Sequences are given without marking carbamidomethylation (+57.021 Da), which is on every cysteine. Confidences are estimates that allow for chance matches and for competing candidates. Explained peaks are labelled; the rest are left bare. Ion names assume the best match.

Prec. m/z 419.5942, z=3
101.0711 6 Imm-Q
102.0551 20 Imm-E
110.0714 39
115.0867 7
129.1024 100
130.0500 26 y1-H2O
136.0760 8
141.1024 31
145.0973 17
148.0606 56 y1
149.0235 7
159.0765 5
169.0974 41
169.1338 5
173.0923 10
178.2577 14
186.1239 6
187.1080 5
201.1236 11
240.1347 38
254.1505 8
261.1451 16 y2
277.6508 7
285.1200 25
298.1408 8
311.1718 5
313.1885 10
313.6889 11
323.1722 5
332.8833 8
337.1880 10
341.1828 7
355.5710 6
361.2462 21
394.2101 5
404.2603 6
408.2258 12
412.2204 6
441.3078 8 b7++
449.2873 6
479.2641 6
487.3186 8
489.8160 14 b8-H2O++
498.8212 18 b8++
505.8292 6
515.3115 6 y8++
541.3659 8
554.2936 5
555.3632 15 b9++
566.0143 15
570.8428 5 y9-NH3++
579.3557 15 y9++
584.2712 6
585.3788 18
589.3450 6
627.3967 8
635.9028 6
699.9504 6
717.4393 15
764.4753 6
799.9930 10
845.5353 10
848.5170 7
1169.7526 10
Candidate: VKRKLQKDLE [0.99]
Modifications: none | Error: -0.4 ppm | Intensity explained: 23% | Bonds covered: 5 of 9 | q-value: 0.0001 | From protein: Myosin-9 (MYH9, P35579) | Protein's organism: Homo sapiens | Order not fixed by the main ion series: R3-K7

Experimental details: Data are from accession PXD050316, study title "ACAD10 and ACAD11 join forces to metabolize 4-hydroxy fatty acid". Taxonomy: Homo sapiens. Enzymatic digestion was performed using Glu-C. Peptides were fragmented with HCD and the spectra were recorded on Orbitrap Fusion Lumos.